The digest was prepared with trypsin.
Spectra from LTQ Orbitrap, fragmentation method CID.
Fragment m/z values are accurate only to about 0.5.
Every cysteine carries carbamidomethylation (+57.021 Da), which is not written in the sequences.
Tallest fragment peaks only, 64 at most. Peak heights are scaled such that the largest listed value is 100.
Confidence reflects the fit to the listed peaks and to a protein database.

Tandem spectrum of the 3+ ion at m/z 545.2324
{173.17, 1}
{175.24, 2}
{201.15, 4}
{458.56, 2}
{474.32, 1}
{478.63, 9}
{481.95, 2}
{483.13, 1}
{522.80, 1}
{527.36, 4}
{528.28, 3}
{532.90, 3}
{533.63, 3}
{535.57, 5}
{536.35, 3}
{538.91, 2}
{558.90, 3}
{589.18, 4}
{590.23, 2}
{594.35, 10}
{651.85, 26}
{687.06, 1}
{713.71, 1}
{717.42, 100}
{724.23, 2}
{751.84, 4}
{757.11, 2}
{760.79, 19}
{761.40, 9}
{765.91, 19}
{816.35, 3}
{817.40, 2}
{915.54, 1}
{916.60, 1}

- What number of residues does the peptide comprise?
  Residue count: 14.

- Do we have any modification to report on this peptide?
  No, there is none to report.

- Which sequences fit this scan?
  * LSMDACMHAAQNER [confident]

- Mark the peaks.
  m/z 201.15: b2
m/z 478.63: y8++ or y12+++
m/z 558.90: y9++
m/z 594.35: y10++
m/z 651.85: y11++
m/z 717.42: y12++
m/z 751.84: y13-H2O++
m/z 760.79: y13++

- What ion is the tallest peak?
  The ion observed at m/z 717.42 is y12++. It represents the last 12 residues (MDACMHAAQNER), charge 2+.

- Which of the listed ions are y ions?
  y9, y10, y11, y12 and y13.